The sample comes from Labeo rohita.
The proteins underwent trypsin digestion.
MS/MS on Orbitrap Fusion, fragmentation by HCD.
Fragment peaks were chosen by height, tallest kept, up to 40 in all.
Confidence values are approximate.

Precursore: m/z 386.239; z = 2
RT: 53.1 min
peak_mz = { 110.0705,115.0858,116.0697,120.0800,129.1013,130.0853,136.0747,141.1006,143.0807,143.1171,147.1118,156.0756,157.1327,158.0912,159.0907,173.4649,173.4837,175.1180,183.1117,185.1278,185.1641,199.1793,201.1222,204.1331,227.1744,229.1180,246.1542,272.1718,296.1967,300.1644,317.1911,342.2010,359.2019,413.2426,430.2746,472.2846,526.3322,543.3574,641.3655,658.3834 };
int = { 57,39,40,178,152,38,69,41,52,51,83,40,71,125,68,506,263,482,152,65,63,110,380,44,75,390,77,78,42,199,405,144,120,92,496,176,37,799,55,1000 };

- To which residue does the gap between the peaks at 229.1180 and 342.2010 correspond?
  The observed gap, 113.0830, agrees with the residue mass of leucine or isoleucine (L/I), 113.0841.

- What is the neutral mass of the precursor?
  770.463 Da, where the mass equals 2 times (m/z − 1.00728).

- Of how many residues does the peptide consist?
  A total of 7 residues.

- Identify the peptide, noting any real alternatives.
  * IDLLAAR, probability 98%

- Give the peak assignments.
  115.0858 is internal AA-CO, 143.0807 is internal AA, 157.1327 is internal LA-CO, 158.0912 is y1-NH3+, 175.1180 is y1+, 185.1278 is internal LA, 199.1793 is internal LL-CO, 201.1222 is a2+, 227.1744 is internal LL, 229.1180 is b2+, 246.1542 is y2+, 300.1644 is y3-NH3+, 317.1911 is y3+, 342.2010 is b3+, 430.2746 is y4+, 526.3322 is y5-NH3+, 543.3574 is y5+, 658.3834 is y6+

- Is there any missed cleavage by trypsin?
  No.

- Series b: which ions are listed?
  b2 and b3.

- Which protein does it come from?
  CDK5 regulatory subunit-associated 3 (ROHU_031331, A0A498LSG3), residues 654 to 660 (not unique: other genes encoding it, 1).